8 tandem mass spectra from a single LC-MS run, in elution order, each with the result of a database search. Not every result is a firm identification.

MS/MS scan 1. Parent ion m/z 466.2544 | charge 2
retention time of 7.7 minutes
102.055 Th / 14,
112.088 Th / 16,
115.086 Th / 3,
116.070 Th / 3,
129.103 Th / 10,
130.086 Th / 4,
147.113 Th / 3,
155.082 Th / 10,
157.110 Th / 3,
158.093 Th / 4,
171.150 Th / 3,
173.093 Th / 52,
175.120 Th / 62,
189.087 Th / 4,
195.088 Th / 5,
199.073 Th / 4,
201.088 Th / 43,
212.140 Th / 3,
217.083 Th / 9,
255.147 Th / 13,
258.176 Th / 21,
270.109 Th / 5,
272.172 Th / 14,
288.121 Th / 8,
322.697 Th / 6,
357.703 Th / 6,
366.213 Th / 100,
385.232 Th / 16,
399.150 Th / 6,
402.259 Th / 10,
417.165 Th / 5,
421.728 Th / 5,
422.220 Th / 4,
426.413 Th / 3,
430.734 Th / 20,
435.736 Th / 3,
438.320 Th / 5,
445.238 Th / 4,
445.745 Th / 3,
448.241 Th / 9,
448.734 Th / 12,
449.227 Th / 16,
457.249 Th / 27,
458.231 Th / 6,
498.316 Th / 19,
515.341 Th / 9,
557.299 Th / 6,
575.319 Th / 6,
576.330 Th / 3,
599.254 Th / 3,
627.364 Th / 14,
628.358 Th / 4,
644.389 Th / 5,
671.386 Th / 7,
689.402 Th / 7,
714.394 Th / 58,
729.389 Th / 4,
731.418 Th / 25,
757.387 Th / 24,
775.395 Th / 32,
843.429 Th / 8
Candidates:
1) AESELARR, highly likely, 95%
PTMs: none
Formula: C37H66N14O14
Precursor mass error: +6.4 ppm
From protein: Cell division protein SepF (sepF, A0A1M6CFT1)
Labelled peaks: immonium E (102.055), immonium R-NH3 (112.088), y1-H2O+ (157.110), y1-NH3+ (158.093), a2+ (173.093), y1+ (175.120), internal-ES-CO (189.087), internal-ES-H2O (199.073), b2+ (201.088), internal-ES (217.083), y4++ (258.176), b3-H2O+ (270.109), b3+ (288.121), y5++ (322.697), y6-NH3++ (357.703), y6++ (366.213), y3-NH3+ (385.232), b4-H2O+ (399.150), y3+ (402.259), b4+ (417.165), y7-H2O++ (421.728), y7-NH3++ (422.220), y7++ (430.734), p-H2O++ (457.249), y4-NH3+ (498.316), y4+ (515.341), y5-NH3+ (627.364), y5+ (644.389), y6-NH3+ (714.394), a7+ (729.389), y6+ (731.418), b7+ (757.387), y7-NH3+ (843.429)

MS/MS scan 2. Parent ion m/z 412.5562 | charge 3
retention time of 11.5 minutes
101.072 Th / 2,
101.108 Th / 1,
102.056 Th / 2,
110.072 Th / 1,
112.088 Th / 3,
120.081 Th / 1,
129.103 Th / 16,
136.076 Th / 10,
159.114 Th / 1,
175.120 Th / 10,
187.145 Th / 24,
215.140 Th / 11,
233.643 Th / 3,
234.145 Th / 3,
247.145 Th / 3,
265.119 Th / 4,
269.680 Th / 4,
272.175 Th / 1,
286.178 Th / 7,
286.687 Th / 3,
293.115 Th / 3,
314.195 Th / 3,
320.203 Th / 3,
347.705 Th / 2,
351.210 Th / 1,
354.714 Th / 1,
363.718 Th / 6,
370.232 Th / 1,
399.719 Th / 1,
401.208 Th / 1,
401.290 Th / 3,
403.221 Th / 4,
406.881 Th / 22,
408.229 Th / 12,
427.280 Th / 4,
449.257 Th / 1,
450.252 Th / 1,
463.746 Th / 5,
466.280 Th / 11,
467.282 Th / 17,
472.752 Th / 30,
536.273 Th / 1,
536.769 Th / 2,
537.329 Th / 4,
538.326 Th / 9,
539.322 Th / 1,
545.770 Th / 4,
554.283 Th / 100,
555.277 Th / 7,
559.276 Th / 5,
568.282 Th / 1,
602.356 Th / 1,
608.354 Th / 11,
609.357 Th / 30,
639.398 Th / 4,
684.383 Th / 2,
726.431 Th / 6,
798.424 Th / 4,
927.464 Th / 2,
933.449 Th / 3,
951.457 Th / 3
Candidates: no confident match

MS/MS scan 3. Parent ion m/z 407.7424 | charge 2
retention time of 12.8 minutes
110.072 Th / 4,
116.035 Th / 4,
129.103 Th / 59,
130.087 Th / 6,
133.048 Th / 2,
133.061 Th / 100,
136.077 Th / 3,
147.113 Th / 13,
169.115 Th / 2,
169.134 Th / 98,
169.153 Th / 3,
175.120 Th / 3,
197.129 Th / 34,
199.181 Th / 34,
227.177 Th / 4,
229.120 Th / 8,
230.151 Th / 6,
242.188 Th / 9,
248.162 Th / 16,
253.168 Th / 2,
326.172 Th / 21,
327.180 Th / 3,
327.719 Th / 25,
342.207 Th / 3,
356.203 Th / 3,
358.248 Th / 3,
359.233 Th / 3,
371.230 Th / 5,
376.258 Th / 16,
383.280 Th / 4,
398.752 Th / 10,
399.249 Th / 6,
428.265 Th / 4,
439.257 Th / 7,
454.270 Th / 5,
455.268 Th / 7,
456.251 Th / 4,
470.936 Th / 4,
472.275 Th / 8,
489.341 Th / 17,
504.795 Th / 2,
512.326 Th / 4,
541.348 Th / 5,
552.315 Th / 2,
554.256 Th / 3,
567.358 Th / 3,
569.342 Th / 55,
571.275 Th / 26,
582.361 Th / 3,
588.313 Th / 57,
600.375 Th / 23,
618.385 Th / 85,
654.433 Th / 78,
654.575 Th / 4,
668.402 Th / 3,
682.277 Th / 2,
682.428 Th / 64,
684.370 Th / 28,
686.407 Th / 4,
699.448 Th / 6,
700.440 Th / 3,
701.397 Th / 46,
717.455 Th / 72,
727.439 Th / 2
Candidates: no reliable match

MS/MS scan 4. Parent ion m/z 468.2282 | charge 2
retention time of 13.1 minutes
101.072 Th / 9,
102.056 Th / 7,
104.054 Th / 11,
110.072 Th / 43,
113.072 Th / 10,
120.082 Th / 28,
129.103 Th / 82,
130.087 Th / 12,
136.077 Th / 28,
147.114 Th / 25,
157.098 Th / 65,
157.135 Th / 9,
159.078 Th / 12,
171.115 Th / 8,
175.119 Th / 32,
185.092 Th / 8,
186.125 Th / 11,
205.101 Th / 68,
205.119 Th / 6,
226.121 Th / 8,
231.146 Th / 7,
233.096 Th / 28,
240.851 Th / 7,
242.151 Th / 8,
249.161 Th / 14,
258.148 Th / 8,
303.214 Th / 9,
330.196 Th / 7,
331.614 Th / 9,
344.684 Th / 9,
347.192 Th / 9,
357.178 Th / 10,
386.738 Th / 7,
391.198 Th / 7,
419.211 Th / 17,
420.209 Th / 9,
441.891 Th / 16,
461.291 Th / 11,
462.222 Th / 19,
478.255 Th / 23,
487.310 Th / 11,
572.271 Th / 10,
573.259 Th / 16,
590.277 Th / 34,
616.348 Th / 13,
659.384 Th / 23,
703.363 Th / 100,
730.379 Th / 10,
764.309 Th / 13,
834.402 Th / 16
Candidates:
1) TMIQDAEK, highly likely, 90%
PTMs: none
Formula: C38H66N10O15S
Precursor mass error: -1.2 ppm
From protein: Exopolysaccharide biosynthesis polyprenyl glycosylphosphotransferase (SAMN02745219_01531, A0A1M6FS87)
Labelled peaks: immonium Q (101.072), immonium E (102.056), immonium M (104.054), y1-H2O+ (129.103), y1-NH3+ (130.087), y1+ (147.114), a2+ (205.101), b2+ (233.096), y2-H2O+ (258.148), y3+ (347.192), internal-IQD (357.178), y4+ (462.222), y5-H2O+ (572.271), y5-NH3+ (573.259), y5+ (590.277), y6+ (703.363), y7+ (834.402)

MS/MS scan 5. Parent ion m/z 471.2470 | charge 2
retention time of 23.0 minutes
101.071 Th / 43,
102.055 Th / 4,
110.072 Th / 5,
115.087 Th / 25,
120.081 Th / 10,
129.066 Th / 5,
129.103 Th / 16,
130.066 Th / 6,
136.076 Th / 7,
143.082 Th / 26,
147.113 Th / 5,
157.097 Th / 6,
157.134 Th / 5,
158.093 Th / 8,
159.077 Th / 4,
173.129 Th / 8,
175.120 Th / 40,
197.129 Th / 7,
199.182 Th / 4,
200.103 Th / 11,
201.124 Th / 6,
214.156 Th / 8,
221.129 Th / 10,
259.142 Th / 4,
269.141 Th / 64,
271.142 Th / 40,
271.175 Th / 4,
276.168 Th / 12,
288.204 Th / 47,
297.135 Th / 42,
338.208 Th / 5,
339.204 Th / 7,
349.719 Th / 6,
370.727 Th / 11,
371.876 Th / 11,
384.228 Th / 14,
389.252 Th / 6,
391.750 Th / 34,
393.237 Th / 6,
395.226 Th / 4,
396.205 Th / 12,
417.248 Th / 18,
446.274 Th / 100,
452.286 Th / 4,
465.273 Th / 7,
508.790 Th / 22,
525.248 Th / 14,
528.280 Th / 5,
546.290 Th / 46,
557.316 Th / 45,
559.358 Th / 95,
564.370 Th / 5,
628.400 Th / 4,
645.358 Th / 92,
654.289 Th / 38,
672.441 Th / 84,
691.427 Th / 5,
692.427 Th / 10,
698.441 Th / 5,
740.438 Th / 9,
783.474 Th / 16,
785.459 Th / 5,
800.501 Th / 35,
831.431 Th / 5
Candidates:
1) (pyro)-QRQEEIR, about even, 50%
Labelled peaks: immonium Q (101.071), immonium E (102.055), y1-NH3+ (158.093), y1+ (175.120), y2-NH3+ (271.175), y2+ (288.204), b3+ (396.205), y3+ (417.248), b4+ (525.248), y4-H2O+ (528.280), y4+ (546.290), b5+ (654.289)
Probably mixed in: AAQLLGITR/2 at m/z 471.79, with b2+ (143.082), b3+ (271.142), y2+ (276.168), b4+ (384.228), y3+ (389.252), y4+ (446.274), y5+ (559.358), y6+ (672.441), y7+ (800.501)

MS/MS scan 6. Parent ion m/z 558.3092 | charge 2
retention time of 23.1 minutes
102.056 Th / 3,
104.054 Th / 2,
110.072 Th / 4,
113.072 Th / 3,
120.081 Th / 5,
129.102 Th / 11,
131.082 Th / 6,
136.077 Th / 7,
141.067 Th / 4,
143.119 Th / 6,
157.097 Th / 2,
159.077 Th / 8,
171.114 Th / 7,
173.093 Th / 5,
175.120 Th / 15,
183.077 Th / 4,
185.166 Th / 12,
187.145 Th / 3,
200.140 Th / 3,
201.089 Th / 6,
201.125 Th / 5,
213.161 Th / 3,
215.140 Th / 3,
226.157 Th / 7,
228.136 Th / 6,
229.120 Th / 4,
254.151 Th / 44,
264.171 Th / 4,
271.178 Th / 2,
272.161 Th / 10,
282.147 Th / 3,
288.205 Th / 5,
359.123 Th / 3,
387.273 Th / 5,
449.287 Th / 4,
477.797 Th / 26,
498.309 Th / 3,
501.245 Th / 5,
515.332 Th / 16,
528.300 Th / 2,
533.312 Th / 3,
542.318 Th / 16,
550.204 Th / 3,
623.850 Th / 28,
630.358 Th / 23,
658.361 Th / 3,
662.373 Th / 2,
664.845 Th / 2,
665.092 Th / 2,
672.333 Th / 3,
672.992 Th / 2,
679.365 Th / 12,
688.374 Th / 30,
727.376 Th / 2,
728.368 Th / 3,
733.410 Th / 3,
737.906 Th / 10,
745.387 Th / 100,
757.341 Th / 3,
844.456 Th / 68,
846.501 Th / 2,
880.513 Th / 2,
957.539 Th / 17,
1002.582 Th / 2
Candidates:
1) GTLVNDEVLR, highly likely, 90%
PTMs: none
Formula: C47H82N14O17
Precursor mass error: +5.0 ppm
From protein: Nicotinate-nucleotide--dimethylbenzimidazole phosphoribosyltransferase (cobT, A0A6N7IMT8)
Labelled peaks: immonium E (102.056), a2+ (131.082), b2-H2O+ (141.067), b2+ (159.077), y1+ (175.120), internal-LV-CO (185.166), internal-TL-CO (187.145), internal-EV-CO (201.125), internal-LV (213.161), internal-TL (215.140), internal-EV (229.120), b3-H2O+ (254.151), y2-NH3+ (271.178), b3+ (272.161), y2+ (288.205), internal-NDE (359.123), y3+ (387.273), y4-H2O+ (498.309), y6-H2O+ (727.376), y6+ (745.387), y7+ (844.456), y8+ (957.539)
Probably mixed in: IGVIATEATIK/2 at m/z 558.34, with b2+ (171.114), y6+ (662.373), y7+ (733.410), y8+ (846.501), y10+ (1002.582)

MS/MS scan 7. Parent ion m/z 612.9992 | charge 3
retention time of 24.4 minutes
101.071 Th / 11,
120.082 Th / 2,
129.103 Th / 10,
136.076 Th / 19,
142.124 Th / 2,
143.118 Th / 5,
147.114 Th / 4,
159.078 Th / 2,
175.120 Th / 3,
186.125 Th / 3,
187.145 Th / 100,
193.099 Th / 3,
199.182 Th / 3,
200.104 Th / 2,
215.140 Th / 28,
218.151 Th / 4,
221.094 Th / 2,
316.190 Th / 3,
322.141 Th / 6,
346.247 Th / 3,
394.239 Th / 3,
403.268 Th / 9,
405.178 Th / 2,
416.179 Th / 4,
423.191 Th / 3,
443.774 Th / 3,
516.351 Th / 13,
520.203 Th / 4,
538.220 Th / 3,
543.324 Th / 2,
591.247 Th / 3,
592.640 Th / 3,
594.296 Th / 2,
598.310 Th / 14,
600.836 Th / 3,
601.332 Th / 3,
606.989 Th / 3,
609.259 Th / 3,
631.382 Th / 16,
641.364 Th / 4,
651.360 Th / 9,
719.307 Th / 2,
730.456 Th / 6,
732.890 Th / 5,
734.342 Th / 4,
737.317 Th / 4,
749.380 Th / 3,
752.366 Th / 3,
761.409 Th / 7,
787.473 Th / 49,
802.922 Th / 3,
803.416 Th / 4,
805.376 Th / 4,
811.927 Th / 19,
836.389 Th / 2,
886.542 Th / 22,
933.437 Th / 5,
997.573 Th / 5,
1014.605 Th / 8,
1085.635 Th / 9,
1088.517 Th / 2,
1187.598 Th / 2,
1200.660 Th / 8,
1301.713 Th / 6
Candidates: no reliable match

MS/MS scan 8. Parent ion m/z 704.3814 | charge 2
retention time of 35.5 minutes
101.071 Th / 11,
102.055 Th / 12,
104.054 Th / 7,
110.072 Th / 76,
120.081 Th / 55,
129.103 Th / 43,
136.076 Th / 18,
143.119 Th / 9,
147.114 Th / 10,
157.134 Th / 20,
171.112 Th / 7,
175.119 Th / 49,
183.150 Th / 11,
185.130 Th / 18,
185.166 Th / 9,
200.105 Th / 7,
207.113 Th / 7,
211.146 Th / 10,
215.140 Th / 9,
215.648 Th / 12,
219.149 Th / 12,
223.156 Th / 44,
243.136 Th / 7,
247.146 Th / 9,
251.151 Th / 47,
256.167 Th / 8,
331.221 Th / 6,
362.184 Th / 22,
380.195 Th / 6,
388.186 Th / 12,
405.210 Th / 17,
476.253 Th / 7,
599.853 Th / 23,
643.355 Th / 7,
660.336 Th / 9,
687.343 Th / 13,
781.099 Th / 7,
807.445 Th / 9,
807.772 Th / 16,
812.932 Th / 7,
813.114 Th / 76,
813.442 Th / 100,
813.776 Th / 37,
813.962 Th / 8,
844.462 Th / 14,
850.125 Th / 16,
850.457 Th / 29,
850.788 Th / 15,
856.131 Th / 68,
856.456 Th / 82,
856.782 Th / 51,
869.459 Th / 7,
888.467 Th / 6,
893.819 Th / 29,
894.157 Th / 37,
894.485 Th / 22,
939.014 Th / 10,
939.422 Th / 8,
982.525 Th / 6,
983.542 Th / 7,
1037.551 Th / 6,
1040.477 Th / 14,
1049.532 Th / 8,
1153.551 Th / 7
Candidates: not identified

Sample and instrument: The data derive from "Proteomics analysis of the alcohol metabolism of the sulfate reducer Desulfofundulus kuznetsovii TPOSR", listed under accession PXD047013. Organism of origin: Desulfofundulus sp. TPOSR. Conditions of this sample: strain: TPOSR (DSM 110707); genome: GCF_011393055.1; material: cells; treatment: lactate (20 mM) as electron donor; time: mid-exponential phase. Proteolytic enzyme: trypsin. How were the spectra acquired? On Orbitrap Exploris 480, using HCD.